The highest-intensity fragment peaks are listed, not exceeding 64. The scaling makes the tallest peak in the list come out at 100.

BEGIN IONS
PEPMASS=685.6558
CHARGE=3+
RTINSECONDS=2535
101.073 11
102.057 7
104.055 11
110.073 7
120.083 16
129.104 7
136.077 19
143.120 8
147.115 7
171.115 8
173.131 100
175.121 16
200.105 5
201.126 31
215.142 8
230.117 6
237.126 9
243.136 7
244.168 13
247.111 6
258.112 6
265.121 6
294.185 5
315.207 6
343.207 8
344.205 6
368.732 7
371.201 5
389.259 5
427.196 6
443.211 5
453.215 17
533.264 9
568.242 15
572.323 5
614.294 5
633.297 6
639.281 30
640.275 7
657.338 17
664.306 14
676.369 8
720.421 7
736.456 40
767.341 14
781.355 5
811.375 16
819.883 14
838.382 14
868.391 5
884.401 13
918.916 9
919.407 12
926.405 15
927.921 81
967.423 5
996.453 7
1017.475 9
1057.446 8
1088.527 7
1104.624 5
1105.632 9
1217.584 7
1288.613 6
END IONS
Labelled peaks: 175.121 -> y1, 453.215 -> y3, 568.242 -> y4, 639.281 -> y5, 767.341 -> y6, 838.382 -> y7, 967.423 -> y8, 819.883 -> y14²⁺, 884.401 -> y15²⁺, 927.921 -> y16²⁺, 201.126 -> b2, 1088.527 -> b10, 1217.584 -> b11, 1288.613 -> b12, 811.375 -> y14-NH3²⁺, 918.916 -> y16-H2O²⁺, 919.407 -> y16-NH3²⁺, 173.131 -> a2, 200.105 -> int. AQ, 101.073 -> imm(Q), 102.057 -> imm(E), 136.077 -> imm(Y)
Plausible peptides: {"SLSETVRDEAEAQADYDR": 0.99}
Molecular formula: C83H131N25O36
Calculated monoisotopic mass: 2053.9189 Da
Explained intensity: 56%
Backbone bonds with an ion: 10 of 17
Neutral mass: 2053.946 Da
Likely co-fragmented peptide: IGETHDGASQMDFMEQEK, 3+, precursor 684.97. Ions: 147.115 -> y1, 171.115 -> b2, 533.264 -> y4, 664.306 -> y5, 781.355 -> b8, 868.391 -> b9, 926.405 -> y7, 996.453 -> b10, 1057.446 -> y8

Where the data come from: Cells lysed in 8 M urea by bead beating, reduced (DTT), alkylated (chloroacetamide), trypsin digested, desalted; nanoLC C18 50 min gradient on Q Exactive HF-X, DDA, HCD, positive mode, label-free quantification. Conditions of this sample: material: bacterial cells; medium: meat simulation medium; time: exponential growth phase. Digestion was done with trypsin. Mass spectrometer Q Exactive HF-X, fragmentation HCD.